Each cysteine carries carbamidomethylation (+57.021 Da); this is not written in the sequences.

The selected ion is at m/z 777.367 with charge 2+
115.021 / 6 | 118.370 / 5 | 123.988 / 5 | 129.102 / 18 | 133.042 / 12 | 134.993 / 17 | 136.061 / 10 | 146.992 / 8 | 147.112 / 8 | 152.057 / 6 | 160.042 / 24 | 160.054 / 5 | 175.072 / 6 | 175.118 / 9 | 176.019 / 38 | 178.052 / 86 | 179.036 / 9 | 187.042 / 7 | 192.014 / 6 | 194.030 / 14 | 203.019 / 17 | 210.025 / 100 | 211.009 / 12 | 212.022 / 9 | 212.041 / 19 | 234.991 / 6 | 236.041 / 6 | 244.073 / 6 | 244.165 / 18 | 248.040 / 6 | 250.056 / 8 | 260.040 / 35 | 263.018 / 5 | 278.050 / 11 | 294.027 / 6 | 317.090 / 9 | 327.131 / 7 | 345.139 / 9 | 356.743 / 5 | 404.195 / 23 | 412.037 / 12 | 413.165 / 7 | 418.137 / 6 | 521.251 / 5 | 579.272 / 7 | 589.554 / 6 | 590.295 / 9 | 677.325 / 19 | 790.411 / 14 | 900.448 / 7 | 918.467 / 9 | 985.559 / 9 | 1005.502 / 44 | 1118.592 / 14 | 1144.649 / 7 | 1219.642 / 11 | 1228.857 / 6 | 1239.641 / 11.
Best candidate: SSCTLSQLSSVCPK 99%
Monoisotopic mass: 1552.7225 Da
Intensity explained: 28%
Cleavages seen: 11 of 13
Assignments:
- y1-H2O, 129.102
- immonium C(cam), 133.042
- y1, 147.112
- b2, 175.072
- y2, 244.165
- b3-H2O, 317.090
- y3, 404.195
- b4-H2O, 418.137
- y5, 590.295
- y6, 677.325
- y7, 790.411
- y8-H2O, 900.448
- y8, 918.467
- y9, 1005.502
- y10, 1118.592
- y11, 1219.642

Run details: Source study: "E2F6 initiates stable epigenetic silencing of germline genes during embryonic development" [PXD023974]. Material from Mus musculus was analysed. The sample: strain: E14TG2a embryonic stem cells; material: nuclear extract; genotype: control (no tagged E2F6); treatment: anti-HA immunoprecipitation. Instrument used: Q Exactive Plus.